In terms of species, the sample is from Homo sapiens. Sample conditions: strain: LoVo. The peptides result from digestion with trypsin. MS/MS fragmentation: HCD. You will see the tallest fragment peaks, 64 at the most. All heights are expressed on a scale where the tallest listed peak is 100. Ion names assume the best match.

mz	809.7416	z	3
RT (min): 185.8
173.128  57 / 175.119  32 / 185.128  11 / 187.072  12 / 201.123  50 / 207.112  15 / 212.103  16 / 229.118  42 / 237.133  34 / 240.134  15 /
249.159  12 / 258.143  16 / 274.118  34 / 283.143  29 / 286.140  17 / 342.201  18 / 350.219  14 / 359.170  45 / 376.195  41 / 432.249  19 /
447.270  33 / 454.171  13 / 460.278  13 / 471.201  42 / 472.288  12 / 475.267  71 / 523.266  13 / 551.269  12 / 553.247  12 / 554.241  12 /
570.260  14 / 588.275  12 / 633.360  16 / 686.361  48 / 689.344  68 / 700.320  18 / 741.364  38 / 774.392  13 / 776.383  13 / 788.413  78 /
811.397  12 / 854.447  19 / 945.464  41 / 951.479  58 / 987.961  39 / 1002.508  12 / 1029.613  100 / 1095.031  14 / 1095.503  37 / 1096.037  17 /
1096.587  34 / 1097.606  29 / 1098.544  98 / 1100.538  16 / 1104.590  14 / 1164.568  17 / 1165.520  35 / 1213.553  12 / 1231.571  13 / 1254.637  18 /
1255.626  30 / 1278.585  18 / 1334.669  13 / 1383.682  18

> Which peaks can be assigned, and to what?
212.10 = b2-NH3+ | 258.14 = y2-H2O+ | 286.14 = internal VEG | 359.17 = b3-NH3+ | 376.20 = b3+ | 447.27 = a4+ | 460.28 = y4+ | 471.20 = internal PNMQ | 475.27 = b4+ | 686.36 = b6+ | 689.34 = y6+ | 788.41 = y7+ | 811.40 = b14-H2O++ | 945.46 = b8+ | 951.48 = y8+ | 1098.54 = y9+ | 1213.55 = b11-NH3+ | 1254.64 = y11+ | 1383.68 = y12+

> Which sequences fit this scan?
[+43.0058]-KGFVPNMQVEGVFYVNDALEK [high, 99%]

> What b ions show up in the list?
b3, b4, b6 and b8.

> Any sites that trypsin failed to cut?
1 found, after K1.

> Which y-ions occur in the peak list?
y4, y6, y7, y8, y9, y11 and y12.

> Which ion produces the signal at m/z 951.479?
m/z 951.479 is due to y8+, that is, the last 8 residues (YVNDALEK), charge 1+.